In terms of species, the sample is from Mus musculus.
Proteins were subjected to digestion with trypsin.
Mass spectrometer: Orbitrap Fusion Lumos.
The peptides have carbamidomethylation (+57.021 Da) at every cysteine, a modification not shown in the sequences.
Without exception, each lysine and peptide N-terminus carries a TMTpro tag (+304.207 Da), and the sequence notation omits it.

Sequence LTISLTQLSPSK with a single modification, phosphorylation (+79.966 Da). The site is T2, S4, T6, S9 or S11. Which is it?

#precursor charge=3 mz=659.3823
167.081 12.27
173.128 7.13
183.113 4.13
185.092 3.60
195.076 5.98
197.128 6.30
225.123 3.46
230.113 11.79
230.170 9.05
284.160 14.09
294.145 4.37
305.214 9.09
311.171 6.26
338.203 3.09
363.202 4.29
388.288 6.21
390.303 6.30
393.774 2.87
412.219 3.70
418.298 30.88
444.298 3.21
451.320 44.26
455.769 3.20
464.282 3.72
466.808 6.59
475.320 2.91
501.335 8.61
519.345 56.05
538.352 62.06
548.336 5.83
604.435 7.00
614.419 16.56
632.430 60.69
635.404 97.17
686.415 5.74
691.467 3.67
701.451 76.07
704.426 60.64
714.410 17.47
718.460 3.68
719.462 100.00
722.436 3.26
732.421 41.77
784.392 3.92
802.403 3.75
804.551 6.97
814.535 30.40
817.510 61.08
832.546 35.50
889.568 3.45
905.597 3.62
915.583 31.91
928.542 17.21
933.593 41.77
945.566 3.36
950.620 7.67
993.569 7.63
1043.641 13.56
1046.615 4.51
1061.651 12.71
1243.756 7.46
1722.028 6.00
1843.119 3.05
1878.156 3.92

So it is S9: LTISLTQLS[Phospho]PSK. ion(s): y2 at 538.352 and y3 at 635.404 | fits: S9 | does not fit: S11. Ion(s) y4 at 802.403, b6 at 933.593 and b7 at 1061.651: match for S9, no match for T6. The observation of b4 at 719.462, b5 at 832.546 and b6 at 933.593 is consistent with S9 and inconsistent with S4.

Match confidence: 99%
Fragment assignments: 451.320 -> y1 | 538.352 -> y2 | 635.404 -> y3 | 802.403 -> y4 | 418.298 -> b1 | 519.345 -> b2 | 632.430 -> b3 | 719.462 -> b4 | 832.546 -> b5 | 933.593 -> b6 | 1061.651 -> b7 | 704.426 -> y4-98 | 784.392 -> y4-18 | 817.510 -> y5-98 | 945.566 -> y6-98 | 1046.615 -> y7-98 | 501.335 -> b2-18 | 614.419 -> b3-18 | 701.451 -> b4-18 | 814.535 -> b5-18 | 915.583 -> b6-18 | 1043.641 -> b7-18 | 1243.756 -> b9-98 | 390.303 -> a1 | 604.435 -> a3 | 691.467 -> a4 | 804.551 -> a5 | 905.597 -> a6 | 167.081 -> internal PS-18 | 185.092 -> internal PS | 230.113 -> internal TQ | 305.214 -> intact tag